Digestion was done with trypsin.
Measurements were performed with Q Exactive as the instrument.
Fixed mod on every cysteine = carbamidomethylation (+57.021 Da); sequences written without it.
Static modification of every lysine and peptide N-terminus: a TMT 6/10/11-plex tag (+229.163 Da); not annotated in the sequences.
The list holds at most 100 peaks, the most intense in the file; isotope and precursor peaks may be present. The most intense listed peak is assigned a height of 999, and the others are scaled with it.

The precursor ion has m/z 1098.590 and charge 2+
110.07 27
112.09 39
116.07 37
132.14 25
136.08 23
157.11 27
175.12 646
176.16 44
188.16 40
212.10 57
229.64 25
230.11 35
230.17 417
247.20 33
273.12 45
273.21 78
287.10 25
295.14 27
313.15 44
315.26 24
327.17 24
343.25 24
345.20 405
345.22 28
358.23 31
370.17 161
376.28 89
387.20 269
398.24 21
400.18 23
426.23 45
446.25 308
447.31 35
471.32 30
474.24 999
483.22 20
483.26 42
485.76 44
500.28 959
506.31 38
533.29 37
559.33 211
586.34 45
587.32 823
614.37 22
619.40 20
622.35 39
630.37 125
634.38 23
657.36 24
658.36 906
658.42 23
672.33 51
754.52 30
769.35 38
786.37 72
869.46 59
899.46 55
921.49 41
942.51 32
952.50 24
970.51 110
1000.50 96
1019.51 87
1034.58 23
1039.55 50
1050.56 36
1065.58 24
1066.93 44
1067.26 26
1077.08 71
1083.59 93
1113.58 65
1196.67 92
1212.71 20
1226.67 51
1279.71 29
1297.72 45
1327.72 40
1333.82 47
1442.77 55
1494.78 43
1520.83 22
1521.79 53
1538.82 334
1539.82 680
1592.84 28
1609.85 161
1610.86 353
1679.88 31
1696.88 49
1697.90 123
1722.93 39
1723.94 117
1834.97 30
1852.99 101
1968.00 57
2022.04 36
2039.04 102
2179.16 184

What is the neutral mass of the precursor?
That works out to 2195.165 Da: (m/z − 1.00728) × 2.

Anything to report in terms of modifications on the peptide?
Negative.

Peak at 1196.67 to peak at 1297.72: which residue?
gap=101.05; residue=threonine (T); residue mass=101.05

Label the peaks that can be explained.
175.12 [y(1)] | 387.20 [y(3)] | 500.28 [y(4)] | 672.33 [y(6)] | 786.37 [y(7)] | 899.46 [y(8)] | 1000.50 [y(9)] | 1113.58 [y(10)] | 1226.67 [y(11)] | 1327.72 [y(12)] | 1538.82 [y(14)] | 1609.85 [y(15)] | 1722.93 [y(16)] | 345.20 [b(1)] | 474.24 [b(2)] | 587.32 [b(3)] | 658.36 [b(4)] | 869.46 [b(6)] | 970.51 [b(7)] | 1083.59 [b(8)] | 1196.67 [b(9)] | 1297.72 [b(10)] | 1696.88 [b(14)] | 2022.04 [b(17)] | 157.11 [y(1)-H2O] | 273.12 [y(2)-NH3] | 370.17 [y(3)-NH3] | 483.26 [y(4)-NH3] | 769.35 [y(7)-NH3] | 1521.79 [y(14)-NH3] | 1592.84 [y(15)-NH3] | 1834.97 [y(17)-NH3] | 952.50 [b(7)-H2O] | 1065.58 [b(8)-H2O] | 1279.71 [b(10)-H2O] | 1679.88 [b(14)-NH3] | 446.25 [a(2)] | 559.33 [a(3)] | 630.37 [a(4)] | 942.51 [a(7)] | 212.10 [int PN] | 287.10 [int NGD] | 295.14 [int PNT-H2O] | 313.15 [int PNT] | 400.18 [int INGD] | 426.23 [int PNTL] | 112.09 [imm R-NH3] | 230.17 [intact tag]

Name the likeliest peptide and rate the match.
DEIAPNTLLTINGDIPDR
Reliability: firm
Other possibilities: nothing close

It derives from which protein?
Probable tRNA-dihydrouridine synthase (dus, P67716), residues 197 to 214.

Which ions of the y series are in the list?
y1, y3, y4, y6, y7, y8, y9, y10, y11, y12, y14, y15 and y16.

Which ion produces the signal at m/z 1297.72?
That's b(10) at m/z 1297.72, in other words the first 10 residues (DEIAPNTLLT), charge 1+.